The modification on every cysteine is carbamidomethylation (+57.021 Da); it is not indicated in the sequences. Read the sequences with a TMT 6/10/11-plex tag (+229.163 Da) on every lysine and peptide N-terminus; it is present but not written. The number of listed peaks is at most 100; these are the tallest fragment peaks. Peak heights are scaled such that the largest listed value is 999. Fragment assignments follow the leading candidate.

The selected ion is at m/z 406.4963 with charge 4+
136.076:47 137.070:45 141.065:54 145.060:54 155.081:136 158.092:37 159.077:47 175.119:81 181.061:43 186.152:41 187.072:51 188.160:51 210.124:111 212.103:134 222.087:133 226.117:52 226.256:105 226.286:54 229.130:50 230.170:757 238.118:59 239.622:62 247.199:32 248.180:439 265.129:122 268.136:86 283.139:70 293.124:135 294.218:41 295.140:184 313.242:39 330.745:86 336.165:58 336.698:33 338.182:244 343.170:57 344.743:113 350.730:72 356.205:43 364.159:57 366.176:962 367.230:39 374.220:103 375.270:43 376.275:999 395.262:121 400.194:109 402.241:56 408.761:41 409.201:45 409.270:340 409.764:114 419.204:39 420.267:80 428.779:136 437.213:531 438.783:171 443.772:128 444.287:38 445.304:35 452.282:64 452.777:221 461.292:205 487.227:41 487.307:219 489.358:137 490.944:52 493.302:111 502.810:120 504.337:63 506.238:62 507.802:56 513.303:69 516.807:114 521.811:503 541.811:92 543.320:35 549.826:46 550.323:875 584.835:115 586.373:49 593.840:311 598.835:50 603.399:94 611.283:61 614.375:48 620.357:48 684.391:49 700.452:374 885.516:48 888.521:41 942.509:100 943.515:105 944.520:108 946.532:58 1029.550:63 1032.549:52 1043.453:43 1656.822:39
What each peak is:
376.275	y1
230.170	cleaved tag
409.270	b3^2
452.777	b4^2
487.307	y2-NH3
443.772	b4-H2O^2
516.807	b5^2
344.743	b2^2
504.337	y2
402.241	prec-NH3^4
507.802	b5-H2O^2
294.218	b1^2
Candidate peptides:
#1 KTESQSQK (99%)
Modifications: only the fixed ones
Calculated monoisotopic mass: 1621.9608 Da
Intensity explained: 24%
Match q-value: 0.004
Source protein: Protein ELYS (AHCTF1, Q8WYP5)
Species: Homo sapiens
Observed mass: 1621.956 Da
Residues whose order the peaks leave open: none

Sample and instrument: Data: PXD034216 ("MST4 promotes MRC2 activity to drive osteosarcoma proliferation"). The material is from Homo sapiens. Recorded for this sample: strain: SaOS-2; material: osteosarcoma cells; tmt mix: MST4 overexpression and empty vector control, three replicates each. The digestion used trypsin. Note that the data were acquired on Orbitrap Fusion with HCD fragmentation.